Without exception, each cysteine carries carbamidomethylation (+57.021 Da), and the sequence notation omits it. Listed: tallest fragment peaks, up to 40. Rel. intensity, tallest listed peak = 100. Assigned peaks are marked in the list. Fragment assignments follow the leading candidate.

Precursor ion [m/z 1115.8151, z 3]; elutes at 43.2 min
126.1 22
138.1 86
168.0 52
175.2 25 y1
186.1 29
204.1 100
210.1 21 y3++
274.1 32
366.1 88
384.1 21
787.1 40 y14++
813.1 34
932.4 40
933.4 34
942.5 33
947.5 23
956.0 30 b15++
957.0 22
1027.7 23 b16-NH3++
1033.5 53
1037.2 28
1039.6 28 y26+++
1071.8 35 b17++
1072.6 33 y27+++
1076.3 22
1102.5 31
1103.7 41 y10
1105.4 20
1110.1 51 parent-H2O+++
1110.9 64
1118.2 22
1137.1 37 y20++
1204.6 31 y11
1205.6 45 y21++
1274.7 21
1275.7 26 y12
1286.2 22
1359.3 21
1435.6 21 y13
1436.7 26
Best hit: MVQEQCCHSQ(+0.98)LEELHCATGISLANEQ(+0.98)DR [weak]; alternatively MVQEQCCHSQ(+0.98)LEELHCATGISLAN(+0.98)EQDR [very weak]
The site of the modification is ambiguous.

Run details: Species: Homo sapiens. The sample: material: cerebrospinal fluid. The enzyme used for digestion was trypsin. Instrument used: Orbitrap Fusion Lumos. Fragmentation used: HCD. Fragment tolerance: 0.5 m/z.